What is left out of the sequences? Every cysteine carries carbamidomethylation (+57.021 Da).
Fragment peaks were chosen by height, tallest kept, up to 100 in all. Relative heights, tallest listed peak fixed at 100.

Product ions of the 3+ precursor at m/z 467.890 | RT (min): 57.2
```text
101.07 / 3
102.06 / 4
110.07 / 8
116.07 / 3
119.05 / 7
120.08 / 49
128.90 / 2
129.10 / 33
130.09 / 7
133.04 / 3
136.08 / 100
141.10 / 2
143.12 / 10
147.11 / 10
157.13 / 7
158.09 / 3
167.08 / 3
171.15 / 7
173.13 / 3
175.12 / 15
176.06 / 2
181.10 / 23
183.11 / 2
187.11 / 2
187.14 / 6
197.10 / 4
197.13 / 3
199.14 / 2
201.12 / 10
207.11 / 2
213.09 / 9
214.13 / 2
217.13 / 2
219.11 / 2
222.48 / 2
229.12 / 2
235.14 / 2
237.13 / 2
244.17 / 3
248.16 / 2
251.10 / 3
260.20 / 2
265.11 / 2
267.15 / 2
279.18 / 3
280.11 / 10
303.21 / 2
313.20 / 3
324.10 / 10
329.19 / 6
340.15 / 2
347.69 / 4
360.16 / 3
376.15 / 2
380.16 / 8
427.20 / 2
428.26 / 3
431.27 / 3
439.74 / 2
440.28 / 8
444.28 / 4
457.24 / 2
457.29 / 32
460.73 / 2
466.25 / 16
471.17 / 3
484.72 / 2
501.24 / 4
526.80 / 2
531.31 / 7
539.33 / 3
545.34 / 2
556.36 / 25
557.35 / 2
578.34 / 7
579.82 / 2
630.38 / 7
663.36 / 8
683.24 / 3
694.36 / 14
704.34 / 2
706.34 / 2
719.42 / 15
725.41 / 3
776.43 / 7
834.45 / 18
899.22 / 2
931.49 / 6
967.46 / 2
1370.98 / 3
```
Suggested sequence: YCFPN[Deamidated]YVGRPK - very high, 99%
Theoretical neutral mass: 1400.6547 Da
Bond coverage: 8 of 10
Observed mass: 1400.648 Da
Stretches of unproven order: Y1-C2, G8-R9
Assigned peaks: 120.08 = imm. F | 129.10 = y1-H2O | 130.09 = y1-NH3 | 133.04 = imm. C(cam) | 136.08 = imm. Y | 147.11 = y1 | 213.09 = internal PN[Deamidated] | 214.13 = internal GR | 244.17 = y2 | 313.20 = internal VGR | 324.10 = b2 | 360.16 = internal FPN[Deamidated] | 376.15 = internal PN[Deamidated]Y | 457.29 = y4 | 466.25 = y8++ | 471.17 = b3 | 539.33 = y5-NH3 | 556.36 = y5 | 683.24 = b5 | 719.42 = y6 | 834.45 = y7 | 931.49 = y8

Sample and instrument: Organism: Homo sapiens. The sample: material: peripheral blood mononuclear cells; treatment: inflammatory stimulation plus dexamethasone; extract: cytoplasmic proteins. Peptides were produced with trypsin as the protease. Fragmentation = HCD.